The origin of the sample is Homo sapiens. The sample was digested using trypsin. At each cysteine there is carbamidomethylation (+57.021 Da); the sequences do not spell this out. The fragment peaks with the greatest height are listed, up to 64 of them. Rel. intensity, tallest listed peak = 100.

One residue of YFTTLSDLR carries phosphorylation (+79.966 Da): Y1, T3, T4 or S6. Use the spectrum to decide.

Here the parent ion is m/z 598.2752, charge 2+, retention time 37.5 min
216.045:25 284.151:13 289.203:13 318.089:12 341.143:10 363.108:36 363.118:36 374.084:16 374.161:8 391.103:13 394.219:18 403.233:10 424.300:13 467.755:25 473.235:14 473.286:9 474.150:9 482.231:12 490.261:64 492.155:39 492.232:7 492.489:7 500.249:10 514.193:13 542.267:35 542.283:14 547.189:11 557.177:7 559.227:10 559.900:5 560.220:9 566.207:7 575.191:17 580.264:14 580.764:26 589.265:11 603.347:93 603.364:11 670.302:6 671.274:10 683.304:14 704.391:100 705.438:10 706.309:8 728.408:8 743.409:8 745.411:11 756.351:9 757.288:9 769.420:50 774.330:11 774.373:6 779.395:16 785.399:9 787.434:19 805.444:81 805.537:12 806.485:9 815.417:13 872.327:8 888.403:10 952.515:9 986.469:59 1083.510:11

b_2 at 391.103, y_7 at 805.444 and y_8 at 952.515 will fit Y1 but will not fit T3. Modification at Y1 explains b_3 at 492.155, y_6 at 704.391 and y_7 at 805.444; modification at T4 does not. The modification must be on Y1, not on S6, to fit y_5 at 603.347, y_6 at 704.391 and y_7 at 805.444. Y1 is the site: Y[+79.9663]FTTLSDLR.

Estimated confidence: very strong, 99%
Annotation:
mz,ion
216.045,a_1
363.108,a_2
391.103,b_2
394.219,y_7-H2O++
403.233,y_3
467.755,y_8-H2O++
473.235,y_4-NH3
474.150,b_3-H2O
490.261,y_4
492.155,b_3
575.191,b_4-H2O
589.265,prec-H2O++
603.347,y_5
704.391,y_6
787.434,y_7-H2O
805.444,y_7
952.515,y_8